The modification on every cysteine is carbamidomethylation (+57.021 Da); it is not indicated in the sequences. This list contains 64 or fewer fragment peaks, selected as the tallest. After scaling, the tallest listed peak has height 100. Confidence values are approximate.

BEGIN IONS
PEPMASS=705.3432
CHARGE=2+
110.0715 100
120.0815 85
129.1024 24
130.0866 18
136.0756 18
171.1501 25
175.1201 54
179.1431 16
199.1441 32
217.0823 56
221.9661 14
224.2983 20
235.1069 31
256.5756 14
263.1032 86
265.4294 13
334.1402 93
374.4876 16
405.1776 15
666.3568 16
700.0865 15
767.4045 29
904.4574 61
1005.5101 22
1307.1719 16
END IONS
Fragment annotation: 175.1201 -> y1 +R | 666.3568 -> y5 | 767.4045 -> y6 +T | 904.4574 -> y7 +H | 1005.5101 -> y8 +T | 263.1032 -> b2 +[Formyl]-SF | 334.1402 -> b3 +A | 405.1776 -> b4 +A | 235.1069 -> a2 | 110.0715 -> imm H | 120.0815 -> imm F | 136.0756 -> imm Y
Matches:
1. [Formyl]-SFAATHTYLSQR 0.80
2. S[Formyl]FAATHTYLSQR 0.05
From protein: L-arabinitol 4-dehydrogenase (SMACR_01577, A0A8S9A1I1)
Species: Sordaria macrospora
Neutral mass: 1408.672 Da

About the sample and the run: The biological source of the sample is Sordaria macrospora. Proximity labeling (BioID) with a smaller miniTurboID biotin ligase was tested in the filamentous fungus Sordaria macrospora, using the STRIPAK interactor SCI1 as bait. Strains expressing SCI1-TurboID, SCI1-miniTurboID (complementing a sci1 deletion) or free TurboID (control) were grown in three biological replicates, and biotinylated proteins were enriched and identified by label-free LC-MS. Mycelium grown 3 days in BMM, biotin pulse; lysis, Strep-Tactin affinity capture of biotinylated proteins, SDS-PAGE, in-gel trypsin digestion, C18 StageTips; nanoLC C18 on Q Exactive HF, data-dependent top10 HCD; MaxQuant LFQ. Sample details: material: mycelium, biotin affinity-enriched proteins; medium: Biomalt maize medium. The protein sample was treated with trypsin for digestion. The experiment used Q Exactive HF as its mass spectrometer. The peak lists were processed by MaxQuant, which moves fragments of known charge to their 1+ m/z.